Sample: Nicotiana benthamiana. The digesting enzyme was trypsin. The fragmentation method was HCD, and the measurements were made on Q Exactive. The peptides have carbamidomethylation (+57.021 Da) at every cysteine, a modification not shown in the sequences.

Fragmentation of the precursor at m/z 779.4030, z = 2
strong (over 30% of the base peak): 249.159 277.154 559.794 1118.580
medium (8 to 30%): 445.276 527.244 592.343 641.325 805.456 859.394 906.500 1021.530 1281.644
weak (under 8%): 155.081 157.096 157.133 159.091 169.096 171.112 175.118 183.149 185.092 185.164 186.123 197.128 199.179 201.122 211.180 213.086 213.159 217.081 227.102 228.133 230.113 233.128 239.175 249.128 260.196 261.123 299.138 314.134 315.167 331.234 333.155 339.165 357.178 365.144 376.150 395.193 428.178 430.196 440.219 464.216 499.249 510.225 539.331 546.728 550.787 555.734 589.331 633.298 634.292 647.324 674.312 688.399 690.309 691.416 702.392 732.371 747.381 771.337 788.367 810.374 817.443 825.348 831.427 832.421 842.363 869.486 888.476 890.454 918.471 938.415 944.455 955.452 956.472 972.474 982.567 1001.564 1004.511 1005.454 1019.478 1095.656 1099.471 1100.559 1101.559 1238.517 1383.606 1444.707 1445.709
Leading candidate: IYYPDTNVFNALK
Reliability: 99%
PTMs: none; Monoisotopic mass: 1556.7875 Da; Error: +2.5 ppm; Share of listed intensity explained: 73%; Cleavages seen: 11 of 12; Measured neutral mass: 1556.791 Da; Order taken from the database: L12-K13
Identified fragments: 260.196 (y2); 331.234 (y3); 445.276 (y4); 592.343 (y5); 691.416 (y6); 805.456 (y7); 906.500 (y8); 1021.530 (y9); 1118.580 (y10); 559.794 (y10^2); 1281.644 (y11); 641.325 (y11^2); 1444.707 (y12); 277.154 (b2); 440.219 (b3); 1004.511 (y9-NH3); 1101.559 (y10-NH3); 550.787 (y10-H2O^2); 634.292 (b5-H2O); 249.159 (a2); 185.092 (internal PD-CO); 213.086 (internal PD); 217.081 (internal DT); 233.128 (internal YP-CO); 261.123 (internal YP); 314.134 (internal PDT); 315.167 (internal TNV); 333.155 (internal FNA); 376.150 (internal YPD); 428.178 (internal PDTN); 527.244 (internal PDTNV); 674.312 (internal PDTNVF); 1445.709 (y12 13C)